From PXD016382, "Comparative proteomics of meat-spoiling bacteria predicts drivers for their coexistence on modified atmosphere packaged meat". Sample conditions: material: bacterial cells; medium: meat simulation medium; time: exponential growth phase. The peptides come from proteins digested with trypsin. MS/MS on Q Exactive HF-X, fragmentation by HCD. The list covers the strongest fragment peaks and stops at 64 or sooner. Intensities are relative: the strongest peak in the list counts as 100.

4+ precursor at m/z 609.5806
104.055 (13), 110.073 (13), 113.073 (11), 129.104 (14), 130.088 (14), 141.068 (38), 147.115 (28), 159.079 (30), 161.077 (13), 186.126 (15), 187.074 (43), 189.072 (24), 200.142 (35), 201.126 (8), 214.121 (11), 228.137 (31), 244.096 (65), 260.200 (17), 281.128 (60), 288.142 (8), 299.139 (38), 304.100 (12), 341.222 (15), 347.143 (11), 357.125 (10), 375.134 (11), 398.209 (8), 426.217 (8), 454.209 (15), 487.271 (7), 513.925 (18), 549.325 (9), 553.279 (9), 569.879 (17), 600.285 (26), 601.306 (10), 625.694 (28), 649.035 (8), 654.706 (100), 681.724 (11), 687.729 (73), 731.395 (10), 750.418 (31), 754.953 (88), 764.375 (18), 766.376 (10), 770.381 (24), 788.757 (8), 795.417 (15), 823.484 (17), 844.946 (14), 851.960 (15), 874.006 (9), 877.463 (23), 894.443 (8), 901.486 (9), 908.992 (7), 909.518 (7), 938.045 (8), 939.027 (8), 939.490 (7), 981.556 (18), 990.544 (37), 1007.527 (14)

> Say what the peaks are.
147.115  y1 +K
260.200  y2 +I
569.879  y10²⁺
754.953  y14²⁺
823.484  y15²⁺ +H
549.325  y15³⁺
874.006  y16²⁺ +T
909.518  y17²⁺ +A
938.045  y18²⁺ +G
625.694  y18³⁺
981.556  y19²⁺ +S
654.706  y19³⁺
687.729  y20³⁺ +V
750.418  y22³⁺ +GM
788.757  y23³⁺ +D
187.074  b2 +AD
244.096  b3 +G
375.134  b4 +M
129.104  y1-H2O
130.088  y1-NH3
357.125  b4-H2O
159.079  a2
347.143  a4
161.077  internal GM-CO
189.072  internal GM
201.126  internal TV
288.142  internal GMV
304.100  internal DGM
104.055  Imm-M
110.073  Imm-H

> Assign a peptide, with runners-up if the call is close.
ADGMVSGATHPTGDTVRPALQIIK
Match probability: 99%

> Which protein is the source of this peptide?
Phosphate acetyltransferase (pta, A0AB35FYY9, Leuconostoc gelidum), residues 120 to 143 (other genes whose proteins hold it: 1).

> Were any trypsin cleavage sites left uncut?
Missed sites: 0.

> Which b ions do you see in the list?
b2, b3 and b4.